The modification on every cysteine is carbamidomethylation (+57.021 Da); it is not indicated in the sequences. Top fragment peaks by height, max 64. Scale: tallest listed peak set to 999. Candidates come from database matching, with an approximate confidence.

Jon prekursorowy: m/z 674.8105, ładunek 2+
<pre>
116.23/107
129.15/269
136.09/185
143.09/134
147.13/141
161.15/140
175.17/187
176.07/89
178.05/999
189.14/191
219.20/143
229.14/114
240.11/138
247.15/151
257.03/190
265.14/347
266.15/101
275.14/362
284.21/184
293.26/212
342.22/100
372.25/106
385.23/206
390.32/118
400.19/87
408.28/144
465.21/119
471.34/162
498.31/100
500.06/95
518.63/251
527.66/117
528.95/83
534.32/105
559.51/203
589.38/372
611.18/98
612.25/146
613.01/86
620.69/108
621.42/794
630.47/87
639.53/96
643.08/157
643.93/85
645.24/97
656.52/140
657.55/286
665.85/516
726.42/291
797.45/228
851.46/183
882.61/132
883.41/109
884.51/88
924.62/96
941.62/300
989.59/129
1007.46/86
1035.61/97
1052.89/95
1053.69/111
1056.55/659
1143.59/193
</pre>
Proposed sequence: (+42.01)-YSDGSANNLTHK (prob. 85%)
Modifications: acetylation on the N-terminus; Chemical formula: C56H85N17O22; Precursor mass error: +0.7 ppm; Matched intensity: 51%; Bonds covered: 11 of 11; Neutral mass: 1347.606 Da
Fragment matches:
147.13 → y1 +K
284.21 → y2 +H
385.23 → y3 +T
498.31 → y4 +L
612.25 → y5 +N
726.42 → y6 +N
797.45 → y7 +A
884.51 → y8 +S
941.62 → y9 +G
471.34 → y9++
1056.55 → y10 +D
528.95 → y10++
1143.59 → y11 +S
293.26 → b2 +(+42.01)-YS
408.28 → b3 +D
465.21 → b4 +G
851.46 → b8
129.15 → y1-H2O
275.14 → b2-H2O
534.32 → b5-H2O
178.05 → a1
265.14 → a2
665.85 → precursor-H2O++
136.09 → Y immonium

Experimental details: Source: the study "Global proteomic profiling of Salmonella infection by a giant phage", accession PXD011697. The biological material was derived from Salmonella phage SPN3US. Sample conditions: material: cells; medium: M9CA medium with glucose. The peptides result from digestion with trypsin. Measured on Orbitrap Fusion Lumos. Low-resolution MS/MS; allow 0.5 m/z on fragment masses.